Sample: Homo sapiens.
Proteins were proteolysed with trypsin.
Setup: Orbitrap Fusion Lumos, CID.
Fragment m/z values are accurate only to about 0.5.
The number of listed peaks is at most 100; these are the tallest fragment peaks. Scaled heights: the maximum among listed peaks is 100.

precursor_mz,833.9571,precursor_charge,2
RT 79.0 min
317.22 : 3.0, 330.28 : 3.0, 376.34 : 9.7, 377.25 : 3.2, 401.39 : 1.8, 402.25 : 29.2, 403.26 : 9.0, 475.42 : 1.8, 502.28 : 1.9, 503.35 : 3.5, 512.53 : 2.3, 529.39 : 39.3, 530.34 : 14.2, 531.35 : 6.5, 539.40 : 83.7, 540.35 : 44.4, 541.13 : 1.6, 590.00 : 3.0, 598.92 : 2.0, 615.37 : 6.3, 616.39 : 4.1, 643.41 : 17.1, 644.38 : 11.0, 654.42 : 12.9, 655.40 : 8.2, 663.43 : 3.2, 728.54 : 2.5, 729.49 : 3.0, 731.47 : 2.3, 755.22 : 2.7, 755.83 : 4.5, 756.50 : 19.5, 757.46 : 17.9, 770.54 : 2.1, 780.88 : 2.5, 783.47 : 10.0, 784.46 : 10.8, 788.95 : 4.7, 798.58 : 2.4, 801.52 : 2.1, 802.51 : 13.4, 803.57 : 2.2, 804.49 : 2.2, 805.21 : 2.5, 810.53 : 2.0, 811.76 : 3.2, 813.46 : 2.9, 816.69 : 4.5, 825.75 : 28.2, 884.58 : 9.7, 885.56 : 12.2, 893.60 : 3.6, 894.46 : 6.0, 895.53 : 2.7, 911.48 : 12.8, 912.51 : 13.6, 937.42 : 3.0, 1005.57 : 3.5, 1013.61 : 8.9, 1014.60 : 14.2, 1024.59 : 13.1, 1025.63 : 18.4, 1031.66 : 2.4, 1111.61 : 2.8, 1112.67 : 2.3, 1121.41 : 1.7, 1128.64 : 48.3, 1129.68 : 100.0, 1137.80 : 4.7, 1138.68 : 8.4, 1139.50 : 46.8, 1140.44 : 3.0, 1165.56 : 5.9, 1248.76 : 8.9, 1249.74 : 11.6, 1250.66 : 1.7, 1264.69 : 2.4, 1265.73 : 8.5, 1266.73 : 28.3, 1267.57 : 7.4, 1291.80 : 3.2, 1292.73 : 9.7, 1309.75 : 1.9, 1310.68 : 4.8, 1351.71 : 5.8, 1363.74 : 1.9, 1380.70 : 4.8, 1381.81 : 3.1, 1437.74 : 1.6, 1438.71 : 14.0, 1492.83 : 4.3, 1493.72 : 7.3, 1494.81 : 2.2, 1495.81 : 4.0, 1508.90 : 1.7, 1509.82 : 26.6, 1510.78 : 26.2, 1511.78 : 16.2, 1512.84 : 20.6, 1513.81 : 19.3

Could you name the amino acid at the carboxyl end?
Lysine (K)

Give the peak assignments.
y1 +K(+229.16) (376.34); y2 +Y (539.40); y3 +D (654.42); y4 +E (783.47); y5 +Q (911.48); y6 +L (1024.59); y7 +L (1137.80); y8 +Q (1265.73); y9 +D (1380.70); b2 +(+229.16)-GD (402.25); b3 +Q (530.34); b4 +L (643.41); b5 +L (756.50); b6 +Q (884.58); b7 +E (1013.61); b8 +D (1128.64); b9 +Y (1291.80); y5-H2O (893.60); y5-NH3 (894.46); y8-NH3 (1248.76); y9-NH3 (1363.74); b8-NH3 (1111.61); a3 (502.28); a4 (615.37); a5 (728.54); y1 M+1 (377.25); b2 M+1 (403.26); b3 M+1 (531.35); y5-NH3 M+1 (895.53); b8-NH3 M+1 (1112.67); y9 M+1 (1381.81)

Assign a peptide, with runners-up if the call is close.
(+229.16)-GDQLLQEDYK(+229.16)
Confidence: 99%

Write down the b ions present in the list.
b2, b3, b4, b5, b6, b7, b8 and b9.

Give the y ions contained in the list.
y1, y2, y3, y4, y5, y6, y7, y8 and y9.

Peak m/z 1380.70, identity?
m/z: 1380.70 | Ion: y9 | Description: the last 9 residues (DQLLQEDYK), charge 1+